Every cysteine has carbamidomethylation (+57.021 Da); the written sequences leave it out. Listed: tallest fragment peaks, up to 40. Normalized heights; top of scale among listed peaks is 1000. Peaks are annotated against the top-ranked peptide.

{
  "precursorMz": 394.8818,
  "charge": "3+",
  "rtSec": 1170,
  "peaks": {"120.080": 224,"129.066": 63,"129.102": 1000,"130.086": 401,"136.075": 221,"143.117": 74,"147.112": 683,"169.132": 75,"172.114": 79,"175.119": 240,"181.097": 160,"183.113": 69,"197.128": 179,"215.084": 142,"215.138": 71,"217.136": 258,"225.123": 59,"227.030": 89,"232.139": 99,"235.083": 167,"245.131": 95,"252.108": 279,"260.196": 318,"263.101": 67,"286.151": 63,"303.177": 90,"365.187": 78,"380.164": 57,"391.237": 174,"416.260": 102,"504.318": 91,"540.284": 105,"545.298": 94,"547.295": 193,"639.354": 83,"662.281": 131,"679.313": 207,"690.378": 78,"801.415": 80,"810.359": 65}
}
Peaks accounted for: {"y1-H2O": 129.10, "y1-NH3": 130.09, "y1": 147.11, "y2": 260.20, "b3": 365.19, "internal NHQ": 380.16, "y3": 391.24, "y4": 504.32, "b6-NH3": 662.28, "b6": 679.31, "y6": 690.38, "y7-NH3": 801.42}
Plausible peptides:
1. LNHQGELMLK: 99%
Formula: C51H87N15O15S | Precursor error: +0.8 ppm | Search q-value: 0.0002 | Neutral mass: 1181.624 Da | Residues whose order the peaks leave open: L1-H3, G5-E6

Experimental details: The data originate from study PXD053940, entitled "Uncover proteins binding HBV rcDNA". Derived from Homo sapiens. Protease: trypsin. Fragmentation by HCD; spectra measured on Orbitrap Exploris 480.